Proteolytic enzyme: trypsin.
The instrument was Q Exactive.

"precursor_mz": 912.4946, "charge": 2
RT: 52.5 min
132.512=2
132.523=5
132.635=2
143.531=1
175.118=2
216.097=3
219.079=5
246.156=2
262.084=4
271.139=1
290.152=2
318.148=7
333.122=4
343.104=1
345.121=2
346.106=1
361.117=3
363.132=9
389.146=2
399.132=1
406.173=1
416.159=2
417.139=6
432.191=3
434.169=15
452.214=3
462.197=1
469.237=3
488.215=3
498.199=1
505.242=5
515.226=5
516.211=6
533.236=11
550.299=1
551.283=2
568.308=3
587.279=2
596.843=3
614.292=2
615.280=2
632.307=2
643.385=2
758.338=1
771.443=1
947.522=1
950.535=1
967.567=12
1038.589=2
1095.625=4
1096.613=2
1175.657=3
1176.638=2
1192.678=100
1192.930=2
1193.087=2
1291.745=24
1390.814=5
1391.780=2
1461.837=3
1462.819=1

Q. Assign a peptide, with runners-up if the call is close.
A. TNM(+15.99)AVVPGAPVQGQLVAR (99%)

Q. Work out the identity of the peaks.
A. 1192.678 is y12+, 1291.745 is y13+, 434.169 is b4+, 967.567 is y9+, 533.236 is b5+, 363.132 is b3+, 318.148 is int M(+15.99)AV, 516.211 is b5-NH3+, 417.139 is b4-NH3+, 505.242 is a5+, 219.079 is int M(+15.99)A, 1390.814 is y14+, 515.226 is b5-H2O+, 1095.625 is y11+, 333.122 is int NM(+15.99)A, 262.084 is int NM(+15.99), 469.237 is b5-CH4SO+, 596.843 is y12++, 432.191 is int NM(+15.99)AV, 1461.837 is y15+, 216.097 is b2+, 1175.657 is y12-NH3+, 568.308 is b6-CH4SO+, 632.307 is b6+, 615.280 is b6-NH3+, 416.159 is b4-H2O+, 643.385 is y6+, 614.292 is b6-H2O+, 246.156 is y2+, 345.121 is b3-H2O+, 175.118 is y1+, 406.173 is a4+, 346.106 is b3-NH3+, 950.535 is y9-NH3+, 550.299 is int PGAPVQ, 771.443 is y7+

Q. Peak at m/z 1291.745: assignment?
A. The ion observed at m/z 1291.745 is y13+. It represents the last 13 residues (VPGAPVQGQLVAR), charge 1+.

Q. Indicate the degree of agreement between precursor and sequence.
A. Using the theoretical m/z of 912.4935, one obtains an error of +1.3 ppm.

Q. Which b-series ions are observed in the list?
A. b2, b3, b4, b5 and b6.

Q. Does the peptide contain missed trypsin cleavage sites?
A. No, none.